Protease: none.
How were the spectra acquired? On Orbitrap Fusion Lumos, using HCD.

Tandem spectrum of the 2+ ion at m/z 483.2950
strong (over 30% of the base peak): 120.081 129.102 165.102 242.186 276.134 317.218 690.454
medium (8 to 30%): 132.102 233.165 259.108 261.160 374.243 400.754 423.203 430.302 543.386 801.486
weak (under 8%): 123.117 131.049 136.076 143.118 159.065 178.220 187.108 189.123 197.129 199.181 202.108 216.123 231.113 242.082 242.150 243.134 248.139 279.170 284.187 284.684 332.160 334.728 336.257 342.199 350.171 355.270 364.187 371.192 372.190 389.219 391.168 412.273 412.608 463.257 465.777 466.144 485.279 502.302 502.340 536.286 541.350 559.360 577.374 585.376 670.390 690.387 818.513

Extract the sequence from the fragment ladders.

Since the precursor at m/z 483.2950 has charge 2+, its neutral mass is 964.575 Da.

y series, read from the C-terminus, starting from water plus a proton (19.018):
y1 132.102: +113.084 = L/I
y2 189.123: +57.021 = G
y3 317.218: +128.095 = K
y4 430.302: +113.084 = L/I
y5 543.386: +113.084 = L/I
y6 690.454: +147.068 = F
y7 818.513: +128.059 = Q
From the final y ion to the full peptide (MH+): 147.07 = F

Start at 1.007 (a proton) and follow the b series from the N-terminus:
b2 276.134: +275.127 = a gap consistent with F + Q, or K + M(+15.99)
b3 423.203: +147.069 = F
b4 536.286: +113.083 = L/I

FQFILKGI matches; calculated mass 964.575 Da. Telling L from I takes more than these masses.

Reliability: 0.99
Ion assignments:
mz,ion
120.081,imm(F)
276.134,b2
690.454,y6
317.218,y3
242.186,internal LK
261.160,internal FI
430.302,y4
259.108,b2-NH3
543.386,y5
801.486,y7-NH3
423.203,b3
374.243,internal FIL
233.165,internal FI-CO
132.102,y1
248.139,a2
189.123,y2
355.270,internal ILK
502.340,internal FILK
818.513,y7
389.219,internal QFI
536.286,b4
502.302,internal QFIL